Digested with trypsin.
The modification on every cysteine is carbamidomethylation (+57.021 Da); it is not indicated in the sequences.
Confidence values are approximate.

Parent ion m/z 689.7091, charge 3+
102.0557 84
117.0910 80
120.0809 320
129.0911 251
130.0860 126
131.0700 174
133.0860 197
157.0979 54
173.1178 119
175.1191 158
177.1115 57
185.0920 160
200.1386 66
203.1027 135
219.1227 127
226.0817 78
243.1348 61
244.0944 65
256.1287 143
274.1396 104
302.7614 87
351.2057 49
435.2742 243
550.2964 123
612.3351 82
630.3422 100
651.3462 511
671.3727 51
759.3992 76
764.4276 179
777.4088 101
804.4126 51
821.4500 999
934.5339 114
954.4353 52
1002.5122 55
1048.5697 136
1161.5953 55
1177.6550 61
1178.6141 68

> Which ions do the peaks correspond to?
[(175.12, "y1 +R"), (435.27, "y3 +FI"), (550.30, "y4 +D"), (651.35, "y5 +T"), (764.43, "y6 +I"), (821.45, "y7 +G"), (934.53, "y8 +L"), (1048.57, "y9 +N"), (203.10, "b2 +TT"), (274.14, "b3 +A"), (630.34, "b7"), (777.41, "b8 +F"), (804.41, "y7-17"), (185.09, "b2-18"), (256.13, "b3-18"), (612.34, "b7-18"), (759.40, "b8-18"), (157.10, "GV internal"), (226.08, "EN-18 internal"), (243.13, "LE internal"), (244.09, "EN internal"), (102.06, "E immonium"), (120.08, "F immonium")]

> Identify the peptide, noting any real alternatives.
TTALSGVFLENLGITDFIR
How sure: 0.99

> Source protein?
Contactin-associated protein-like 4 (Cntnap4, Q99P47, Mus musculus), residues 825 to 843; the same sequence is also encoded elsewhere (other genes: 1).

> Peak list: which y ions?
y1, y3, y4, y5, y6, y7, y8 and y9.

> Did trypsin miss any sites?
None present.

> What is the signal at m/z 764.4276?
The signal at m/z 764.4276 is annotated y6: the last 6 residues (ITDFIR), charge 1+.